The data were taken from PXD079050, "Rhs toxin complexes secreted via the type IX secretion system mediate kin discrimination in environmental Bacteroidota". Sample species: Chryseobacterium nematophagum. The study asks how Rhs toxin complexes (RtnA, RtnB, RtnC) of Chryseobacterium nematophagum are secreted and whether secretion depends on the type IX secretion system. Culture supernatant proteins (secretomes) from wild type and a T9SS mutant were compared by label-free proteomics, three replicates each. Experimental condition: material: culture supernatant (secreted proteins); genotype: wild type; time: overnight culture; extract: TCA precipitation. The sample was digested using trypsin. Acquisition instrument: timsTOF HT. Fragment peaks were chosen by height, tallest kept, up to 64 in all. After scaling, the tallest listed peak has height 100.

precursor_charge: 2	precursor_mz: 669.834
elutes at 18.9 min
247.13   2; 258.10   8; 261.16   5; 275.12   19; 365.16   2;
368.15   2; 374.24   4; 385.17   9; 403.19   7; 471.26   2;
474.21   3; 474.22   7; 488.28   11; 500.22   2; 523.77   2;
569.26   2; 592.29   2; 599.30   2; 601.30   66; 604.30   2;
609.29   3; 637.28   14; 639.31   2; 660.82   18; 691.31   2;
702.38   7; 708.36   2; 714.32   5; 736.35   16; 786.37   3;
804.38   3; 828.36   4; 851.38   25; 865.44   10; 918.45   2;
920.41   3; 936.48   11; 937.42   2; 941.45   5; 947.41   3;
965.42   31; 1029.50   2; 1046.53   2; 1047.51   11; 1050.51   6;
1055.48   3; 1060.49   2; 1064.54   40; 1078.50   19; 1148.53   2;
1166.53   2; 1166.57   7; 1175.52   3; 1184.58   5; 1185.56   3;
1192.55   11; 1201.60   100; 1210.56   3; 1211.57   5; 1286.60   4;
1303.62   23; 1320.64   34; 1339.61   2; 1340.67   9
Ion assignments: 261.16 y2 +NK | 374.24 y3 +L | 488.28 y4 +N | 702.38 y6 +VD | 865.44 y7 +Y | 936.48 y8 +A | 1064.54 y9 +Q | 1201.60 y10 +H | 601.30 y10++ | 275.12 b2 +HH | 403.19 b3 +Q | 474.22 b4 +A | 637.28 b5 +Y | 736.35 b6 +V | 851.38 b7 +D | 965.42 b8 +N | 1078.50 b9 +L | 1192.55 b10 +N | 471.26 y4-NH3 | 1046.53 y9-H2O | 1047.51 y9-NH3 | 523.77 y9-H2O++ | 1184.58 y10-NH3 | 592.29 y10-H2O++ | 385.17 b3-H2O | 947.41 b8-H2O | 474.21 b8-H2O++ | 1060.49 b9-H2O | 1175.52 b10-NH3 | 247.13 a2 | 609.29 a5 | 708.36 a6 | 1050.51 a9 | 660.82 precursor-H2O++
Leading candidate: HHQAYVDNLNK
Assignment confidence: high, 99%
Modifications: none | Molecular formula: C58H87N19O18 | Share of listed intensity explained: 77% | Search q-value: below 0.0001 | Residues whose order the peaks leave open: none